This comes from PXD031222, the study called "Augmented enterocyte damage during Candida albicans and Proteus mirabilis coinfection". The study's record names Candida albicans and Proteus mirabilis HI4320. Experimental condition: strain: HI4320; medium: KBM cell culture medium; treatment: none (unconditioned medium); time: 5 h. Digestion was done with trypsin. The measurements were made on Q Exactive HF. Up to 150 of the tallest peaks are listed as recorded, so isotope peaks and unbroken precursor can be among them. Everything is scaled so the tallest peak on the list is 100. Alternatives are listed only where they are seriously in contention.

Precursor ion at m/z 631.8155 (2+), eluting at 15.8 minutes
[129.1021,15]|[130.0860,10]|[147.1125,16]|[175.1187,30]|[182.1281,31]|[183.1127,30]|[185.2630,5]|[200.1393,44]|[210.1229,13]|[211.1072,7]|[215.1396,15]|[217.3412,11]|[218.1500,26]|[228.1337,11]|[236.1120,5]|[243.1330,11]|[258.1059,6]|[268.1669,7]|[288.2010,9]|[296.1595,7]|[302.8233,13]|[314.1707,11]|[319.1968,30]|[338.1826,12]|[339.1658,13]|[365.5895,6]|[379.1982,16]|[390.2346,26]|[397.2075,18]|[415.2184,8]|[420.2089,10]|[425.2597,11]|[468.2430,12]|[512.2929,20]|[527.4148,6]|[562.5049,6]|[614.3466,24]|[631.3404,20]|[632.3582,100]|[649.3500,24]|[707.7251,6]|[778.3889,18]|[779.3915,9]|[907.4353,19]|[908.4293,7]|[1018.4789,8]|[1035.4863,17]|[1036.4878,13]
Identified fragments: y(1)+ (175.12) | a(2)+ (200.14) | b(2)-H2O+ (210.12) | b(2)-NH3+ (211.11) | b(2)+ (228.13) | y(2)+ (288.20) | b(3)-H2O+ (338.18) | b(3)-NH3+ (339.17) | y(3)+ (425.26) | y(4)+ (512.29) | y(5)+ (649.35) | y(6)+ (778.39) | y(6)+ M+1 (779.39) | y(7)+ (907.44) | y(8)-NH3+ (1018.48) | y(8)+ (1035.49) | y(8)+ M+1 (1036.49)
Suggested sequence: QVQEEHSHLR, probability 99%
PTMs: none
Calculated monoisotopic mass: 1261.6163 Da
Mass error: +0.1 ppm
Share of listed intensity explained: 35%
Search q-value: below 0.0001
Protein: Biosynthetic arginine decarboxylase (speA, B4F1A4)
Position in protein: 52-61
Species: Proteus mirabilis